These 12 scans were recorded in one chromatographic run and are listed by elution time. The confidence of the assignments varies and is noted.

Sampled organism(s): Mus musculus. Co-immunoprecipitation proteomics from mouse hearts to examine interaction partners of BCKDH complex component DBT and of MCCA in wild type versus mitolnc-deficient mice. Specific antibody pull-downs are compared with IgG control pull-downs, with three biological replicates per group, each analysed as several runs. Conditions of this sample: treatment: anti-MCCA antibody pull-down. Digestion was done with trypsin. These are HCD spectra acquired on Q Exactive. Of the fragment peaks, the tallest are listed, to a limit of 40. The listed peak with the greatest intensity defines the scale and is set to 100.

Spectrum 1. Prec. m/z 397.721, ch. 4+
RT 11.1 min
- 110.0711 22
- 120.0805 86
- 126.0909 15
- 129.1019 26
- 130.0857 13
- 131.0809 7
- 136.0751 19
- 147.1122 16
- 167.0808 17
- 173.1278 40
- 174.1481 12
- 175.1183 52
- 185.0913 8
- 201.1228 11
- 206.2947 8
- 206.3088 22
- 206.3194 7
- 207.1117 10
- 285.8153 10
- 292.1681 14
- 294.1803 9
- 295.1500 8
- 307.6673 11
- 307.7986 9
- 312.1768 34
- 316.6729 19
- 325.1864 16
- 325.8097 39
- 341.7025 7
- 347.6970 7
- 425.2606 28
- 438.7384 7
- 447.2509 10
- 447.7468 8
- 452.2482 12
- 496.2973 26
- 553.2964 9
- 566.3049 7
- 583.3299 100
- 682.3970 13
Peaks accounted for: nothing assigned
Hits: unidentified

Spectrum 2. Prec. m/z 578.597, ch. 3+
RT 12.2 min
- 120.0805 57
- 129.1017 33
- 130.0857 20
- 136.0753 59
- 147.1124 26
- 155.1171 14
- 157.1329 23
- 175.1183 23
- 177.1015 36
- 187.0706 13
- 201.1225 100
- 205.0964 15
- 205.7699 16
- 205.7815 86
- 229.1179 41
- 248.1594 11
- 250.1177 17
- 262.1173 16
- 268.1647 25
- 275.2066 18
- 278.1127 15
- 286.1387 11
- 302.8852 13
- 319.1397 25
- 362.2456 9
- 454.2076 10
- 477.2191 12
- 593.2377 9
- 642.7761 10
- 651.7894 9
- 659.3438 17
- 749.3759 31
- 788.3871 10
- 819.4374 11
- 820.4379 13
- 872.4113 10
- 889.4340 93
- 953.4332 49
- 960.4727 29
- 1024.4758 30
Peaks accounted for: 147.1124 (y(1) +K) | 275.2066 (y(2) +K) | 749.3759 (y(7)) | 953.4332 (y(9) +GM[Oxidation]) | 477.2191 (y(9)++) | 1024.4758 (y(10) +A) | 229.1179 (b(2) +VE) | 286.1387 (b(3) +G) | 129.1017 (y(1)-H2O) | 130.0857 (y(1)-NH3) | 889.4340 (y(9)-CH4SO) | 960.4727 (y(10)-CH4SO) | 642.7761 (y(12)-NH3++) | 201.1225 (a(2)) | 177.1015 (internal GF-CO) | 187.0706 (internal EG) | 205.0964 (internal GF) | 250.1177 (internal NY-CO) | 262.1173 (internal FN) | 278.1127 (internal NY) | 319.1397 (internal GFN) | 120.0805 (imm F) | 136.0753 (imm Y)
Hits:
  VEGFNYAGM[Oxidation]GNSTN[Deamidated]KK	60%
  VEGFNYAGM[Oxidation]GN[Deamidated]STNKK	25%
  none of these	15%
The doubt is over which residue is modified.

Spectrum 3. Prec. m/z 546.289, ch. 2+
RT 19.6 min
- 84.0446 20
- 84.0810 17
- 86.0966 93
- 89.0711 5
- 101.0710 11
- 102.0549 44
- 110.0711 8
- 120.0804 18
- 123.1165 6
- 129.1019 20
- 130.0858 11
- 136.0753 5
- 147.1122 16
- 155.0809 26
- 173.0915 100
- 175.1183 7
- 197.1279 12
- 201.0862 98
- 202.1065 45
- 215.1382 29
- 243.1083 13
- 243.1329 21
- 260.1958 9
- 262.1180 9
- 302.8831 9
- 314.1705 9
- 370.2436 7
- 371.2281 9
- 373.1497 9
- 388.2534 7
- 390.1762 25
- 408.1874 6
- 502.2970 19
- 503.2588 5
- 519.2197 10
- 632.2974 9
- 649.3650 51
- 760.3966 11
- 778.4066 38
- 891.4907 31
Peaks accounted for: 147.1122 (y(1) +K) | 260.1958 (y(2) +I) | 388.2534 (y(3) +Q) | 502.2970 (y(4) +N) | 649.3650 (y(5) +F) | 778.4066 (y(6) +E) | 891.4907 (y(7) +L) | 201.0862 (b(2) +AQ[Deamidated]) | 314.1705 (b(3) +L) | 129.1019 (y(1)-H2O) | 130.0858 (y(1)-NH3) | 370.2436 (y(3)-H2O) | 371.2281 (y(3)-NH3) | 760.3966 (y(6)-H2O) | 173.0915 (a(2)) | 215.1382 (internal Q[Deamidated]L-CO) | 243.1083 (internal NQ) | 243.1329 (internal Q[Deamidated]L) | 262.1180 (internal FN) | 390.1762 (internal FNQ) | 503.2588 (internal FNQI) | 519.2197 (internal EFNQ) | 84.0446 (imm E-H2O) | 84.0810 (imm K-NH3) | 86.0966 (imm L/I) | 101.0710 (imm Q) | 102.0549 (imm E) | 120.0804 (imm F)
Hits:
  AQ[Deamidated]LEFNQIK	99%
Mods: deamidation on Q2
Cleavages seen: 7 of 8
Order not fixed by the main ion series: A1-Q2

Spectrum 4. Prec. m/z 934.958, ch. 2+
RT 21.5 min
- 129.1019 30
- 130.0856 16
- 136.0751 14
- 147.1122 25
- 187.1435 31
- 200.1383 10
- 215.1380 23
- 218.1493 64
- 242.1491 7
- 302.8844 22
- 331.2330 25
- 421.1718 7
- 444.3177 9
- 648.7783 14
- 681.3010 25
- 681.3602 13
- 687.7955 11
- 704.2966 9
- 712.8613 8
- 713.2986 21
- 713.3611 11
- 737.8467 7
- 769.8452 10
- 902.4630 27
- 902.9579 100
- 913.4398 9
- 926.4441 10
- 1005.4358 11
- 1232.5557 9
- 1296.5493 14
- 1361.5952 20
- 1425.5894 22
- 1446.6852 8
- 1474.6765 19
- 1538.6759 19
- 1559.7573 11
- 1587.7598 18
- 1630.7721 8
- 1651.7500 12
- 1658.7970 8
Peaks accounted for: 147.1122 (y(1) +K) | 218.1493 (y(2) +A) | 331.2330 (y(3) +I) | 444.3177 (y(4) +L) | 215.1380 (b(2) +TL) | 1296.5493 (b(10)) | 648.7783 (b(10)++) | 1425.5894 (b(11) +Q[Deamidated]) | 713.2986 (b(11)++) | 1538.6759 (b(12) +L) | 769.8452 (b(12)++) | 1651.7500 (b(13) +I) | 129.1019 (y(1)-H2O) | 130.0856 (y(1)-NH3) | 200.1383 (y(2)-H2O) | 1232.5557 (b(10)-CH4SO) | 1361.5952 (b(11)-CH4SO) | 704.2966 (b(11)-H2O++) | 1474.6765 (b(12)-CH4SO) | 1587.7598 (b(13)-CH4SO) | 1658.7970 (b(14)-CH4SO) | 187.1435 (a(2)) | 902.9579 (parent-CH4SO++) | 926.4441 (parent-NH3++) | 421.1718 (internal QEY) | 136.0751 (imm Y)
Hits:
  TLNDM[Oxidation]RQEYEQ[Deamidated]LIAK	65%
  TLN[Deamidated]DM[Oxidation]RQEYEQLIAK	20%
  TLNDM[Oxidation]RQ[Deamidated]EYEQLIAK	10%
The doubt is over which residue is modified.

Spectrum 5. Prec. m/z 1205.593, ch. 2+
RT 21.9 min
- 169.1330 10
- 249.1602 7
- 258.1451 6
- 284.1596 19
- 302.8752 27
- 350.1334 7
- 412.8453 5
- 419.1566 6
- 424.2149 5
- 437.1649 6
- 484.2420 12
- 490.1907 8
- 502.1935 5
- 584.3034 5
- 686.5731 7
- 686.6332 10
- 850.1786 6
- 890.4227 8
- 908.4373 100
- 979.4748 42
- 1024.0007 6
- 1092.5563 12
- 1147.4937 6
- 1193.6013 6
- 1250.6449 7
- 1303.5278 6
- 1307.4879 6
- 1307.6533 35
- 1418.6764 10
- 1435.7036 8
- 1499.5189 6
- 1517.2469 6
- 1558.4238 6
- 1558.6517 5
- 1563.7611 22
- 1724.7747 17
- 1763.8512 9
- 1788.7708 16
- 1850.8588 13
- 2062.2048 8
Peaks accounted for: 908.4373 (y(8)) | 979.4748 (y(9) +A) | 1092.5563 (y(10) +I) | 1193.6013 (y(11) +T) | 1307.6533 (y(13) +GG) | 1435.7036 (y(14) +Q) | 1563.7611 (y(16) +GA) | 1763.8512 (y(18) +AE) | 1850.8588 (y(19) +S) | 1024.0007 (y(21)++ +PV) | 258.1451 (y(2)-H2O) | 890.4227 (y(8)-H2O) | 1418.6764 (y(14)-NH3) | 249.1602 (a(2)) | 284.1596 (internal SPV) | 419.1566 (internal PM[Dioxidation]TG) | 484.2420 (internal PVSAE)
Hits:
  YLSPVSAEGAQGGTIAPM[Dioxidation]TGTIEK	35%
  none of these	65%

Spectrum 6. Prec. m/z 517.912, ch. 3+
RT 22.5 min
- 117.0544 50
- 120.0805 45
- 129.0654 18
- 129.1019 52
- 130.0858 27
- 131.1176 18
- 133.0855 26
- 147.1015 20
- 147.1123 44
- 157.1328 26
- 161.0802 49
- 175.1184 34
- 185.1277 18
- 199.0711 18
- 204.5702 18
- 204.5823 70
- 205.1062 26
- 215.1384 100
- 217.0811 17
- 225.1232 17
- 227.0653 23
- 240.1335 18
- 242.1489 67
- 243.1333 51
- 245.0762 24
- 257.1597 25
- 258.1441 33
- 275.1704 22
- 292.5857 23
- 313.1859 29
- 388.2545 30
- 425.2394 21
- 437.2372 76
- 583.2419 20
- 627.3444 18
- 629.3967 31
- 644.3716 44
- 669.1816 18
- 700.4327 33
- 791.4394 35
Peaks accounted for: 147.1123 (y(1) +K) | 275.1704 (y(2) +Q) | 388.2545 (y(3) +L) | 629.3967 (y(5) +LQ) | 700.4327 (y(6) +A) | 243.1333 (b(2) +IE) | 129.1019 (y(1)-H2O) | 130.0858 (y(1)-NH3) | 257.1597 (y(2)-H2O) | 258.1441 (y(2)-NH3) | 225.1232 (b(2)-H2O) | 215.1384 (a(2)) | 313.1859 (internal QAL)
Hits:
  IEDEQALALQLQK plus an iron(III) ion in place of three protons (+52.911 Da), site not determined	90%

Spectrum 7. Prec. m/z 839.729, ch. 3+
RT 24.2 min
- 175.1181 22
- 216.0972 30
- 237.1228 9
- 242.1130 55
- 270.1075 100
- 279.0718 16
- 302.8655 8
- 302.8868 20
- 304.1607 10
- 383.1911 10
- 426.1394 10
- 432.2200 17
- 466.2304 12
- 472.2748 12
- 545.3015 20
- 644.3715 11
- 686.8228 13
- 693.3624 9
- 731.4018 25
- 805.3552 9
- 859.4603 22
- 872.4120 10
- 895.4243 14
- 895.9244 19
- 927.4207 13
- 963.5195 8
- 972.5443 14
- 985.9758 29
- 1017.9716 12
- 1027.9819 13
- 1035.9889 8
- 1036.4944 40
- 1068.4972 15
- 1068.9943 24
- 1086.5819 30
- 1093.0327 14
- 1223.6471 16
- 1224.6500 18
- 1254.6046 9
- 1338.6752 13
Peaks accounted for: 175.1181 (y(1) +R) | 304.1607 (y(2) +E) | 432.2200 (y(3) +Q) | 545.3015 (y(4) +L) | 644.3715 (y(5) +V) | 731.4018 (y(6) +S) | 859.4603 (y(7) +Q) | 972.5443 (y(8) +L) | 1086.5819 (y(9) +N) | 1223.6471 (y(10) +H) | 1338.6752 (y(11) +D) | 270.1075 (b(2) +[Delta:H(2)C(2)]-NE) | 383.1911 (b(3) +L) | 927.4207 (y(15)-NH3++) | 466.2304 (b(4)-H2O) | 242.1130 (a(2)) | 216.0972 (internal QS) | 1224.6500 (y(10) isotope)
Hits:
  [Delta:H(2)C(2)]-NELTYQM[Oxidation]EQDHNLQSVLQER	85%
  none of these	15%
Mods: an acetaldehyde adduct on the N-terminus and oxidation on M7
Cleavages seen: 13 of 19
Order not fixed by the main ion series: N1-E2, T4-Q9

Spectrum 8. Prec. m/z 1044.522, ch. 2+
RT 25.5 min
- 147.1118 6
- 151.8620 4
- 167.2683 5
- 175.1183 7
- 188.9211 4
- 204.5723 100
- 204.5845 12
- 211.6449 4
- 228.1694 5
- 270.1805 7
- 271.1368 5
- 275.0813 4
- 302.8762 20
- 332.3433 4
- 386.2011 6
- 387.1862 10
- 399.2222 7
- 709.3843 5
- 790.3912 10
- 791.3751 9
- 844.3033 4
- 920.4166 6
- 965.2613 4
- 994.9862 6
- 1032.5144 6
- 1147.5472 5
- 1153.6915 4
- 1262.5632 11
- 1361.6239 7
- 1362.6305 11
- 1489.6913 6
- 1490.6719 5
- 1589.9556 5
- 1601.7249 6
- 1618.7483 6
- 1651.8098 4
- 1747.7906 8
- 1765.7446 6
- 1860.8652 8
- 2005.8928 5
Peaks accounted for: 147.1118 (y(1) +K) | 790.3912 (y(7)) | 1032.5144 (y(9) +LE) | 1147.5472 (y(10) +D) | 1262.5632 (y(11) +D) | 1361.6239 (y(12) +V) | 1490.6719 (y(13) +Q[Deamidated]) | 1618.7483 (y(14) +Q) | 1747.7906 (y(15) +E) | 1860.8652 (y(16) +L) | 994.9862 (y(17)++ +K) | 228.1694 (b(2) +VK) | 386.2011 (y(3)-H2O) | 387.1862 (y(3)-NH3) | 1601.7249 (y(14)-NH3) | 709.3843 (b(6)-H2O) | 1362.6305 (y(12) isotope)
Hits:
  VKLEQQ[Deamidated]VDDLEGSLEQEK	55%
  VKLEQ[Deamidated]QVDDLEGSLEQEK	40%
The doubt is over which residue is modified.

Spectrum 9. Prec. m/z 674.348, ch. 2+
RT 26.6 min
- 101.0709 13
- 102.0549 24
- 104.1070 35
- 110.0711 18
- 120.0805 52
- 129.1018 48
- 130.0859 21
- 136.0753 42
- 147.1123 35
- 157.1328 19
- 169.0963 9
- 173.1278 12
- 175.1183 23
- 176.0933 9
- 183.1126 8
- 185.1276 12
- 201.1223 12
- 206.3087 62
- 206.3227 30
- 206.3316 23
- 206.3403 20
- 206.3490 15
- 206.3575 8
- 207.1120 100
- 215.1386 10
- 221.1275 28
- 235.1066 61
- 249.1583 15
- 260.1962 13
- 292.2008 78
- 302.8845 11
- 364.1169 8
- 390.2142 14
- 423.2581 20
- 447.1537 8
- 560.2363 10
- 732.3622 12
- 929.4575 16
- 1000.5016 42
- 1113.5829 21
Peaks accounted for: 147.1123 (y(1) +K) | 260.1962 (y(2) +I) | 423.2581 (y(3) +Y) | 929.4575 (y(7)) | 1000.5016 (y(8) +A) | 1113.5829 (y(9) +I) | 235.1066 (b(2) +SF) | 129.1018 (y(1)-H2O) | 130.0859 (y(1)-NH3) | 207.1120 (a(2)) | 157.1328 (internal IA-CO) | 185.1276 (internal IA) | 215.1386 (internal TI) | 364.1169 (internal AEM[Dioxidation]) | 102.0549 (imm E) | 120.0805 (imm F) | 136.0753 (imm Y)
Hits:
  SFIAEM[Dioxidation]TIYIK	90%
Mods: dioxidation on M6
Cleavages seen: 6 of 10
Order not fixed by the main ion series: S1-F2, E5-I8

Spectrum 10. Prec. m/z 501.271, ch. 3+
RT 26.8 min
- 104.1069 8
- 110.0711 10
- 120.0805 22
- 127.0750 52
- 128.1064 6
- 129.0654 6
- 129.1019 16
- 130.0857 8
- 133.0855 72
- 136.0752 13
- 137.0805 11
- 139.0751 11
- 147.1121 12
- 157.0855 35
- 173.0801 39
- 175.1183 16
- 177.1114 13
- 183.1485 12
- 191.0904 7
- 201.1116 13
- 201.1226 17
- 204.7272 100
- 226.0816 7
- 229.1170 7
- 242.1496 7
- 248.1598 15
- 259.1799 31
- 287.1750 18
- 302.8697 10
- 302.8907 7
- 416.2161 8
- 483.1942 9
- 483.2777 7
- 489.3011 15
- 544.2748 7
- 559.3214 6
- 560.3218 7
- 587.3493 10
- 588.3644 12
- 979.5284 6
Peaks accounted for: 147.1121 (y(1) +K) | 248.1598 (y(2) +T) | 489.3011 (y(4) +LQ) | 588.3644 (y(5) +V) | 287.1750 (b(2) +[Delta:H(2)C(2)]-FL) | 416.2161 (b(3) +E) | 544.2748 (b(4) +Q) | 129.1019 (y(1)-H2O) | 130.0857 (y(1)-NH3) | 259.1799 (a(2)) | 120.0805 (imm F)
Hits:
  [Delta:H(2)C(2)]-FLEQQNQVLQTK	85%
  none of these	15%
Mods: an acetaldehyde adduct on the N-terminus
Cleavages seen: 7 of 11
Order not fixed by the main ion series: F1-L2, Q5-Q7, L9-Q10

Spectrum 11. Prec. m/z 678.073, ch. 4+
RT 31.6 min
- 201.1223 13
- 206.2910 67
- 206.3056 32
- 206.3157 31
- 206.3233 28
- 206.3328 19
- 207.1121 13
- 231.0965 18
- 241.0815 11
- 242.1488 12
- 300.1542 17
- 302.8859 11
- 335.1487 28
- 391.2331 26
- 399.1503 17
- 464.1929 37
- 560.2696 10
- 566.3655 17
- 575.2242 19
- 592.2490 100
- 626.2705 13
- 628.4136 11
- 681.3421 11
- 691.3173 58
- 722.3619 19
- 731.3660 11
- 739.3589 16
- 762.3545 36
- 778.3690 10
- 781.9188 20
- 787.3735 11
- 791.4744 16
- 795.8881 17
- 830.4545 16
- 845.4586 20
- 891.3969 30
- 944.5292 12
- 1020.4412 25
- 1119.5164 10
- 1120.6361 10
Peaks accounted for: 335.1487 (y(2) +C[Carbamidomethyl]R) | 464.1929 (y(3) +E) | 592.2490 (y(4) +Q) | 691.3173 (y(5) +V) | 762.3545 (y(6) +A) | 891.3969 (y(7) +E) | 1020.4412 (y(8) +E) | 560.2696 (b(9)++) | 731.3660 (b(12)++ +LQT) | 795.8881 (b(13)++ +E) | 575.2242 (y(4)-NH3) | 722.3619 (b(12)-H2O++) | 787.3735 (b(13)-NH3++) | 231.0965 (internal TE) | 242.1488 (internal QL) | 300.1542 (internal EAV)
Hits:
  [Acetyl]-KKM[Oxidation]ESDLTQLQTEVEEAVQEC[Carbamidomethyl]R	30%
  none of these	70%

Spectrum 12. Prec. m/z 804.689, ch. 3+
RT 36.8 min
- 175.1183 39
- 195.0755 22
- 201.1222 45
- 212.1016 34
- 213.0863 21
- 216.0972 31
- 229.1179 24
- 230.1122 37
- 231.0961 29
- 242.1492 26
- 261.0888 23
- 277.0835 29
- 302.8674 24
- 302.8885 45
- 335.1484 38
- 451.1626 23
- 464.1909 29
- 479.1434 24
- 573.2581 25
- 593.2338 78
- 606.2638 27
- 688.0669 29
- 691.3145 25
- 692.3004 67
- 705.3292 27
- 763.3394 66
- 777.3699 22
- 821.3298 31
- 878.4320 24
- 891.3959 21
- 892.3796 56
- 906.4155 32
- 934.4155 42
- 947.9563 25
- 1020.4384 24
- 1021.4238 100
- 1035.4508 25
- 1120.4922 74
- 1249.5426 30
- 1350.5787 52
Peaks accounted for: 175.1183 (y(1) +R) | 335.1484 (y(2) +C[Carbamidomethyl]) | 464.1909 (y(3) +E) | 593.2338 (y(4) +Q[Deamidated]) | 692.3004 (y(5) +V) | 763.3394 (y(6) +A) | 892.3796 (y(7) +E) | 1021.4238 (y(8) +E) | 1120.4922 (y(9) +V) | 1249.5426 (y(10) +E) | 1350.5787 (y(11) +T) | 277.0835 (b(2) +M[Oxidation]E) | 479.1434 (b(4) +SD) | 821.3298 (b(7) +LTQ) | 934.4155 (b(8) +L) | 213.0863 (b(2)-CH4SO) | 906.4155 (a(8)) | 201.1222 (internal DL-CO) | 212.1016 (internal TQ-H2O) | 229.1179 (internal DL) | 230.1122 (internal TQ) | 231.0961 (internal TE) | 242.1492 (internal QL)
Hits:
  M[Oxidation]ESDLTQLQTEVEEAVQ[Deamidated]EC[Carbamidomethyl]R	99%
Mods: oxidation on M1, deamidation on Q17 and carbamidomethylation on C19
Cleavages seen: 15 of 19
Order not fixed by the main ion series: M1-E2, S3-D4, L5-Q7